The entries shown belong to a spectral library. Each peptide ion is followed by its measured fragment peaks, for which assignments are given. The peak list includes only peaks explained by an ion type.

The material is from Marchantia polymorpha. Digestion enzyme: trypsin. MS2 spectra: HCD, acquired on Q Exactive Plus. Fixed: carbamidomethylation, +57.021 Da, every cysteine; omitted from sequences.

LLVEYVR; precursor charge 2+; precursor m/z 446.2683
mass=136.0757, height=2.45 = imm. Y
mass=175.1185, height=13.64 = y1
mass=185.1643, height=3.91 = int LV-CO
mass=199.1801, height=61.43 = a2
mass=201.1230, height=4.48 = int VE-CO
mass=213.1596, height=2.74 = int LV
mass=227.1748, height=28.66 = b2
mass=229.1177, height=4.60 = int VE
mass=257.1601, height=2.91 = y2-NH3
mass=392.1796, height=3.60 = int VEY
mass=420.2242, height=2.73 = y3-NH3
mass=437.2491, height=19.51 = y3
mass=566.2923, height=36.33 = y4
mass=665.3604, height=100.00 = y5
mass=778.4448, height=20.09 = y6
Estimated confidence: very likely

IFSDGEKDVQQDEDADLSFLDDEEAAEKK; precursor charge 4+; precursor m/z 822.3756
mass=101.0710, height=7.19 = imm. Q
mass=120.0806, height=73.78 = imm. F
mass=129.1020, height=12.40 = y1-H2O
mass=147.1122, height=6.99 = y1
mass=207.1124, height=5.94 = int FS-CO
mass=233.1640, height=100.00 = a2
mass=235.1067, height=6.26 = int FS
mass=261.1587, height=36.04 = b2
mass=275.2068, height=9.66 = y2
mass=302.0964, height=6.98 = int DGE
mass=475.2862, height=5.38 = y4
mass=546.3218, height=6.73 = y5
mass=574.2796, height=6.35 = y10(2+)
mass=647.8093, height=8.01 = y11(2+)
mass=691.3255, height=12.90 = y12(2+)
mass=747.8734, height=8.83 = y13(2+)
mass=804.4136, height=6.34 = y7
mass=805.3900, height=6.98 = y14(2+)
mass=898.4164, height=6.63 = y16(2+)
mass=919.4351, height=10.63 = y8
mass=962.9337, height=6.36 = y17(2+)
mass=991.4731, height=6.29 = b9
mass=1009.4465, height=21.00 = y27(3+)
mass=1020.4470, height=9.99 = y18(2+)
mass=1034.4591, height=29.61 = y9
mass=1058.4677, height=8.48 = y28(3+)
mass=1075.9630, height=6.50 = y19-NH3(2+)
mass=1147.5427, height=24.02 = y10
mass=1294.6156, height=16.50 = y11
mass=1381.6462, height=24.56 = y12
Estimated confidence: near certain

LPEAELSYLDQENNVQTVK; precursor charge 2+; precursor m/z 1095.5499
mass=147.1126, height=21.15 = y1
mass=183.1489, height=19.25 = a2
mass=211.1438, height=25.93 = b2
mass=227.1021, height=28.34 = int PE
mass=246.1807, height=14.40 = y2
mass=298.1393, height=45.63 = int PEA
mass=340.1862, height=30.00 = b3
mass=347.2282, height=34.86 = y3
mass=411.2234, height=25.02 = b4
mass=427.1818, height=56.20 = int PEAE
mass=475.2865, height=39.28 = y4
mass=512.2722, height=26.51 = a5
mass=522.2543, height=10.85 = b5-H2O
mass=540.2657, height=100.00 = b5
mass=574.3571, height=12.76 = y5
mass=625.3550, height=35.79 = a6
mass=627.2964, height=12.43 = int PEAELS
mass=653.3496, height=44.90 = b6
mass=688.3981, height=12.08 = y6
mass=722.3696, height=17.18 = b7-H2O
mass=740.3815, height=16.63 = b7
mass=802.4410, height=25.02 = y7
mass=885.4335, height=14.49 = b8-H2O
mass=903.4445, height=23.00 = b8
mass=931.4827, height=22.12 = y8
mass=1039.0082, height=21.90 = y18(2+)
mass=1042.5150, height=11.94 = y9-NH3
mass=1059.5399, height=34.94 = y9
mass=1086.5433, height=11.21 = parent-H2O(2+)
mass=1087.0416, height=18.38 = parent-NH3(2+)
mass=1131.5521, height=12.65 = b10
mass=1174.5667, height=71.19 = y10
mass=1287.6522, height=57.96 = y11
mass=1450.7170, height=48.73 = y12
mass=1537.7474, height=77.15 = y13
mass=1650.8309, height=31.01 = y14
mass=1779.8729, height=12.96 = y15
Estimated confidence: near certain

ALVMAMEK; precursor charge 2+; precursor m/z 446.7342
mass=129.1022, height=22.17 = y1-H2O
mass=147.1122, height=12.47 = y1
mass=157.1333, height=100.00 = a2
mass=185.1282, height=53.49 = b2
mass=258.1447, height=12.76 = y2-H2O
mass=276.1549, height=15.34 = y2
mass=407.1949, height=14.47 = y3
mass=478.2315, height=31.47 = y4
mass=609.2714, height=42.93 = y5
mass=708.3403, height=63.26 = y6
Estimated confidence: near certain

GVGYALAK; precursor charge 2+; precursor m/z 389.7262
mass=129.1022, height=100.00 = a2
mass=130.0862, height=8.05 = y1-NH3
mass=136.0755, height=6.03 = imm. Y
mass=147.1126, height=14.72 = y1
mass=157.0970, height=14.73 = b2
mass=157.1330, height=2.91 = int AL-CO
mass=185.1279, height=2.07 = int AL
mass=193.0965, height=4.11 = int GY-CO
mass=200.1387, height=4.09 = y2-H2O
mass=201.1233, height=5.23 = y2-NH3
mass=218.1496, height=11.83 = y2
mass=221.0915, height=6.36 = int GY
mass=292.1283, height=21.75 = int GYA
mass=331.2329, height=5.29 = y3
mass=402.2705, height=6.34 = y4
mass=405.2140, height=4.59 = int GYAL
mass=565.3306, height=2.28 = y5
mass=622.3549, height=41.43 = y6
Estimated confidence: near certain

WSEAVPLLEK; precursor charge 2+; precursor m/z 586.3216
mass=102.0552, height=4.91 = imm. E
mass=129.1017, height=6.40 = y1-H2O
mass=130.0858, height=4.82 = y1-NH3
mass=147.1123, height=10.43 = y1
mass=159.0913, height=98.93 = imm. W
mass=183.1487, height=4.96 = int PL-CO
mass=211.1434, height=11.74 = int PL
mass=246.1234, height=11.03 = a2
mass=256.1066, height=5.93 = b2-H2O
mass=258.1436, height=7.04 = y2-H2O
mass=274.1182, height=14.99 = b2
mass=276.1556, height=12.40 = y2
mass=288.1190, height=6.73 = int SEA
mass=324.2270, height=8.99 = int PLL
mass=385.1495, height=8.01 = b3-H2O
mass=387.1844, height=5.04 = int SEAV
mass=389.2386, height=14.44 = y3
mass=453.2695, height=15.32 = int PLLE
mass=474.1939, height=5.51 = b4
mass=577.8030, height=5.00 = parent-NH3(2+)
mass=599.3746, height=100.00 = y5
mass=698.4445, height=15.98 = y6
mass=769.4784, height=24.63 = y7
mass=898.5217, height=31.27 = y8
mass=985.5533, height=41.67 = y9
Estimated confidence: near certain